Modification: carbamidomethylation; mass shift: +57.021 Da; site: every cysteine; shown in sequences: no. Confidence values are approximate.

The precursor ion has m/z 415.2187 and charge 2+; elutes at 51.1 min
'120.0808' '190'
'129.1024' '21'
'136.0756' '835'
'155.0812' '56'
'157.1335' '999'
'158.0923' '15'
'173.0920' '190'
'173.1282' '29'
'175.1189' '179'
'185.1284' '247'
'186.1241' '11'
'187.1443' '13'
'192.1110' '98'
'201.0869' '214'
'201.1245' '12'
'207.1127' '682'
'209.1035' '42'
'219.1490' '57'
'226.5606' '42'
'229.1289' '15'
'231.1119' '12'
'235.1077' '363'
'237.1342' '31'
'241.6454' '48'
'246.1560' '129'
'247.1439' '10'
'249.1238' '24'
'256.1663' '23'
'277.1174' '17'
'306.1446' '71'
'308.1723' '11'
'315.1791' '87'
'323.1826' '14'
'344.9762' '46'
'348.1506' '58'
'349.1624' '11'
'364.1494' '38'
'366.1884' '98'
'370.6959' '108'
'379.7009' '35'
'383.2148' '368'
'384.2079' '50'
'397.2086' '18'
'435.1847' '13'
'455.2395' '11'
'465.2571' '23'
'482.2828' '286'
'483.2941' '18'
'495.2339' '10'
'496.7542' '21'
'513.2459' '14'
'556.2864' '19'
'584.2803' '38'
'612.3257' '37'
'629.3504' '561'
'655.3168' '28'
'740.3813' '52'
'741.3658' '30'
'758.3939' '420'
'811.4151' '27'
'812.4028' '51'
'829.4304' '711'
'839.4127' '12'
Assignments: 120.0808 -> imm(F), 158.0923 -> y1-17, 173.0920 -> a2, 175.1189 -> y1, 201.0869 -> b2, 209.1035 -> int(HA), 219.1490 -> int(FV-28), 229.1289 -> y2-17, 237.1342 -> int(VH), 241.6454 -> y4(2+), 246.1560 -> y2, 247.1439 -> int(FV), 249.1238 -> int(EF-28), 277.1174 -> int(EF), 308.1723 -> int(VHA), 315.1791 -> y5(2+), 366.1884 -> y3-17, 370.6959 -> y6-18(2+), 379.7009 -> y6(2+), 383.2148 -> y3, 455.2395 -> int(FVHA), 465.2571 -> y4-17, 482.2828 -> y4, 513.2459 -> int(EFVH), 556.2864 -> a5, 584.2803 -> b5, 612.3257 -> y5-17, 629.3504 -> y5, 655.3168 -> b6, 740.3813 -> y6-18, 741.3658 -> y6-17, 758.3939 -> y6, 829.4304 -> precursor
Proposed peptide: AEFVHAR
Est. probability: 0.99
Backbone bonds with an ion: 6 of 6; Cleavage: one end was not made by the enzyme

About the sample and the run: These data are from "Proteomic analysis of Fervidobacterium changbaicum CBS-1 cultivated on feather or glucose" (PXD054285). Species of origin: Fervidobacterium changbaicum. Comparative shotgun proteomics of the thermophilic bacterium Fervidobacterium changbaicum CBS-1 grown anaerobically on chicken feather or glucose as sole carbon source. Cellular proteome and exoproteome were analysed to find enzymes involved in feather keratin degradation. The sample: strain: CBS-1; genome: CP026721. Proteins were cut into peptides with trypsin. The instrument in this experiment was Orbitrap Exploris 480.